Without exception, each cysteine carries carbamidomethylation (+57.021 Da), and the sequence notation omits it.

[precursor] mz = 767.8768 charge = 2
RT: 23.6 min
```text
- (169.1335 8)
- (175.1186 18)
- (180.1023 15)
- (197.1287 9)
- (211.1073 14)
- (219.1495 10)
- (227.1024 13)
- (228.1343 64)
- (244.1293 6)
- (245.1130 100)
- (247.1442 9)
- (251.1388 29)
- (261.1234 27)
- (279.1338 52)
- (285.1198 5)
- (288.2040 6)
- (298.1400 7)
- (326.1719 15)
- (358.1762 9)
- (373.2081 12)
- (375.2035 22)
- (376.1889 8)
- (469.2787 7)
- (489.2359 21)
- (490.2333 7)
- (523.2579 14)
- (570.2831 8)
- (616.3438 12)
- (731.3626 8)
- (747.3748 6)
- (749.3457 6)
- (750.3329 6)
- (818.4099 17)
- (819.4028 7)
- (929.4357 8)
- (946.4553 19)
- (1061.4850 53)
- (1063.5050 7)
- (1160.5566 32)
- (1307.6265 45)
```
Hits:
* VQFVDQSDEQALR (prob. 0.99)
PTMs: none
Chemical formula: C65H103N19O24
Calculated mass: 1533.7423 Da
Mass error: -2.1 ppm
Matched intensity: 48%
Backbone bonds with an ion: 9 of 12
Measured neutral mass: 1533.739 Da
Order not shown by the fragments: V1-Q2, E9-A11
Assigned peaks:
175.1186 y1
211.1073 b2-NH3
219.1495 FV-CO internal
228.1343 b2
247.1442 FV internal
288.2040 y2
358.1762 b3-NH3
375.2035 b3
490.2333 QFVD internal
616.3438 y5
731.3626 y6
818.4099 y7
929.4357 y8-NH3
946.4553 y8
1061.4850 y9
1160.5566 y10
1307.6265 y11

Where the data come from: Digestion: trypsin. Instrument: Orbitrap Exploris 240 (fragmentation by HCD).